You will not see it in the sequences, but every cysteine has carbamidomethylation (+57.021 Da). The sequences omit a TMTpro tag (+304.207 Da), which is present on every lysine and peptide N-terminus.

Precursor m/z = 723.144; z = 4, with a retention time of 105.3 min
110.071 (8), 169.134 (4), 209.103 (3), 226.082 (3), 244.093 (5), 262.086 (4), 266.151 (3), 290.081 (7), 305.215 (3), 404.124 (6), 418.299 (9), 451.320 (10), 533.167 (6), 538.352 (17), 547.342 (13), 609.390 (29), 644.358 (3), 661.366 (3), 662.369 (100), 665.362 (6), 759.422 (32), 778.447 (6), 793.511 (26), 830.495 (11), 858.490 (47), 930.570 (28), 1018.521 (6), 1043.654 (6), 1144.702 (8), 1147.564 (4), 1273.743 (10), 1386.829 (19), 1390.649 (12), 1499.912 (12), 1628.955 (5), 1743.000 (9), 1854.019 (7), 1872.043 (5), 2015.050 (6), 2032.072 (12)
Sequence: LEDPVCENEILETLHAIASK - 0.99
Formula: C114[13C]14H211N27[15N]4O41S | Intensity explained: 96% | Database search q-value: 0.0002 | Stretches of unproven order: A16-I17
Peak labels: 110.071 (immonium H) | 209.103 (HA internal) | 226.082 (EN-H2O internal) | 244.093 (EN internal) | 262.086 (CE-CO internal) | 290.081 (CE internal) | 305.215 (cleaved tag) | 404.124 (CEN internal) | 418.299 (b1) | 451.320 (y1) | 533.167 (CENE internal) | 538.352 (y2) | 547.342 (b2) | 609.390 (y3) | 644.358 (b3-H2O) | 662.369 (b3) | 759.422 (b4) | 793.511 (y5) | 830.495 (a5) | 858.490 (b5) | 930.570 (y6) | 1018.521 (b6) | 1043.654 (y7) | 1144.702 (y8) | 1147.564 (b7) | 1273.743 (y9) | 1386.829 (y10) | 1390.649 (b9) | 1499.912 (y11) | 1628.955 (y12) | 1743.000 (y13) | 1854.019 (y14-H2O) | 1872.043 (y14) | 2015.050 (y15-NH3) | 2032.072 (y15)

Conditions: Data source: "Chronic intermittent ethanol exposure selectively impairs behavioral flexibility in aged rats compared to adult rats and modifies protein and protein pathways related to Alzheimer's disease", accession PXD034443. The origin of the sample is Rattus norvegicus. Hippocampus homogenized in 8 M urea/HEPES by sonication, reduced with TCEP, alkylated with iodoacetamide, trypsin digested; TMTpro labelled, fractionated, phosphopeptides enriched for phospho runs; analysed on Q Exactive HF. Sample details: material: hippocampus; time: young adult (8 weeks old at start); tmt mix: ethanol gavage and water gavage rats; fraction: 2. The digesting enzyme was trypsin. Mass spectrometer: Q Exactive HF.